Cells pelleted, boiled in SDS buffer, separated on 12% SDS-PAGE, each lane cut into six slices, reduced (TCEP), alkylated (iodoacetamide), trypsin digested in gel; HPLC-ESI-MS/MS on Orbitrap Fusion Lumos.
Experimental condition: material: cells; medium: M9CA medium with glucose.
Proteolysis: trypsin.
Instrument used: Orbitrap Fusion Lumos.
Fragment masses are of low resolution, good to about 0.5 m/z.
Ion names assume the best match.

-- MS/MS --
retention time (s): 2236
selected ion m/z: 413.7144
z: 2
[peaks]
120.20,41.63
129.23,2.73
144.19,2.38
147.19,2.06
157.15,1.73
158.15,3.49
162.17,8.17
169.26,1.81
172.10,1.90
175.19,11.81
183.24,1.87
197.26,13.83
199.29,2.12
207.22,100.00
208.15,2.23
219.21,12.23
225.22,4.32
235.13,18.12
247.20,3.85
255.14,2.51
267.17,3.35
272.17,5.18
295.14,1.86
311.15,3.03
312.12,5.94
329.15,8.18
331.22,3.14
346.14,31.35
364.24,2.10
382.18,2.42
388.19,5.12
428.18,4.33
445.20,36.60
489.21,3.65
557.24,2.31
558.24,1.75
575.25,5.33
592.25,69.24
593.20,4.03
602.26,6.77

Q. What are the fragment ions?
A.
m/z 175.19: y1
m/z 346.14: y3
m/z 445.20: y4
m/z 592.25: y5
m/z 235.13: b2
m/z 382.18: b3
m/z 158.15: y1-NH3
m/z 272.17: y2-NH3
m/z 329.15: y3-NH3
m/z 428.18: y4-NH3
m/z 575.25: y5-NH3
m/z 364.24: b3-H2O
m/z 207.22: a2
m/z 120.20: imm. F
m/z 593.20: y5 iso1

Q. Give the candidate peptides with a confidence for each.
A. SFFVGNR 0.99

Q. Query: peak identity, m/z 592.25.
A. The peak at m/z 592.25 is y5: the last 5 residues (FVGNR), charge 1+.